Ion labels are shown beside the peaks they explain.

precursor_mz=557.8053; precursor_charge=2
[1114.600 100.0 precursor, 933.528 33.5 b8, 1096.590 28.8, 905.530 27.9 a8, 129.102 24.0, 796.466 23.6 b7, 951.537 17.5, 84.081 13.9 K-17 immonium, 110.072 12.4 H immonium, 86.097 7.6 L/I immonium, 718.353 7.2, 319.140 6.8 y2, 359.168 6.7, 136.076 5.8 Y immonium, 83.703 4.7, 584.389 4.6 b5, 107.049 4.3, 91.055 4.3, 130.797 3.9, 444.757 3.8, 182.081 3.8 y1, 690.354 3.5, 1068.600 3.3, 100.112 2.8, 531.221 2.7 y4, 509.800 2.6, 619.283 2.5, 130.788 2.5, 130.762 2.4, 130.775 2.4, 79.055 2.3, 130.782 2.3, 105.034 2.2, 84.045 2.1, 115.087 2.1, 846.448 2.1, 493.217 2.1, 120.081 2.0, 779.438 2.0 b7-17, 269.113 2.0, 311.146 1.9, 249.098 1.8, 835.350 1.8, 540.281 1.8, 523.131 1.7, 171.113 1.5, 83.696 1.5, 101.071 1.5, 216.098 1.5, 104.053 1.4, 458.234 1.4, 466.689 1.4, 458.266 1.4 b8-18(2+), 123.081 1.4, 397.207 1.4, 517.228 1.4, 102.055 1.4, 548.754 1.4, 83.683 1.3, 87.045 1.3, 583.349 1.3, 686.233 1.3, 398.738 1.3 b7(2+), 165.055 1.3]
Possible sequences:
* KVRSIPDHY, 90%
Modifications: none | Theoretical neutral mass: 1113.5931 Da | Precursor mass error: +2.6 ppm | Cleavages seen: 3 of 8

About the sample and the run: The origin of the sample is Homo sapiens. Experimental condition: material: lung tumor tissue; clinical group: non-small cell lung carcinoma; extract: MHC class I immunoprecipitation (W6/32), eluted peptides. Undigested sample; no protease applied. Acquisition instrument: orbitrap.